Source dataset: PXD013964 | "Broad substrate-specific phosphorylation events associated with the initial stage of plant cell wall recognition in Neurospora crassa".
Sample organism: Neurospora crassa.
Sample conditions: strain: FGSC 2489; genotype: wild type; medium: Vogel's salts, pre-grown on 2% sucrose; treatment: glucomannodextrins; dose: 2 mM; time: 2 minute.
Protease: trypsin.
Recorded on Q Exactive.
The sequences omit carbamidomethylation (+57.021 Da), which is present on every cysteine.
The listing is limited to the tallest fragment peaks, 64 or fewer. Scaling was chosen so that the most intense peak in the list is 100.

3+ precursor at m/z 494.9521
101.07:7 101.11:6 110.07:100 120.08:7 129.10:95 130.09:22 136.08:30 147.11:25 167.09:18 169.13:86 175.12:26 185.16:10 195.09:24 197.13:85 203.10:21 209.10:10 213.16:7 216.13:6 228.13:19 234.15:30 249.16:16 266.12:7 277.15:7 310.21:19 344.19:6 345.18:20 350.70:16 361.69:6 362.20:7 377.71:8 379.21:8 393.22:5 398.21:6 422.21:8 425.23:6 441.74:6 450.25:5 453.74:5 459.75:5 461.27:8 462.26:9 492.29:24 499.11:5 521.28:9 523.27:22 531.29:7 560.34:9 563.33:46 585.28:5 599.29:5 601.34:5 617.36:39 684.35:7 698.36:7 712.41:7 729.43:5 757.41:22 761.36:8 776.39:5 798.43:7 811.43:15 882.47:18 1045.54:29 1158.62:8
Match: KPVIYAGHGVVQSK (near certain)
Chemical formula: C68H111N19O18; Mass error: -0.7 ppm; Explained intensity: 51%; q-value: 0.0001; Protein: Acetolactate synthase (NCU07982, V5INN6); Residues: 298-311; Residues whose order the peaks leave open: K1-V3
Explained peaks: 101.07 = imm Q | 101.11 = a1 | 110.07 = imm H | 129.10 = y1-H2O | 130.09 = y1-NH3 | 136.08 = imm Y | 147.11 = y1 | 216.13 = y2-H2O | 234.15 = y2 | 266.12 = internal AGH | 310.21 = internal PVI | 344.19 = y3-H2O | 345.18 = y3-NH3 | 362.20 = y3 | 377.71 = y7(2+) | 393.22 = internal HGVV | 425.23 = b8-NH3(2+) | 441.74 = y9(2+) | 453.74 = b9-NH3(2+) | 461.27 = y4 | 462.26 = b9(2+) | 523.27 = y10(2+) | 560.34 = y5 | 617.36 = y6 | 712.41 = b7-NH3 | 729.43 = b7 | 811.43 = y8 | 882.47 = y9 | 1045.54 = y10 | 1158.62 = y11